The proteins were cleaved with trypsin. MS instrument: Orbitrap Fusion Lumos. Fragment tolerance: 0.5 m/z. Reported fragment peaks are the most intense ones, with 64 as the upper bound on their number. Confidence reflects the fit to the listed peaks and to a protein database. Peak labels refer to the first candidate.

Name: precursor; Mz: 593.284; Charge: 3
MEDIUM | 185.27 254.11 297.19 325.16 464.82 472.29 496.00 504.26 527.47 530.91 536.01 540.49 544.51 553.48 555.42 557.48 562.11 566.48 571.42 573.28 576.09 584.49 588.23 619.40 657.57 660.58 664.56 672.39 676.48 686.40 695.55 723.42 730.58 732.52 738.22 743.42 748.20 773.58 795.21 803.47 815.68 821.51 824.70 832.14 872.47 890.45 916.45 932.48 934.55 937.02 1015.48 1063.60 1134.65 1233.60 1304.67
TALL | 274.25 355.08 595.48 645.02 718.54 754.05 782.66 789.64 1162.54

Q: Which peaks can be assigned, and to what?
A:
m/z 274.25: y2 +VR
m/z 504.26: y4 +DD
m/z 619.40: y5 +D
m/z 595.48: y10^2
m/z 645.02: y11^2 +V
m/z 754.05: y13^2 +AF
m/z 789.64: y14^2 +A
m/z 695.55: b13^2
m/z 325.16: b4-H2O
m/z 472.29: b5-H2O
m/z 530.91: y9^2 or b10^2

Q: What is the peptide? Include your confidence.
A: EAAAFVEGREVDDDVR - confident, 99%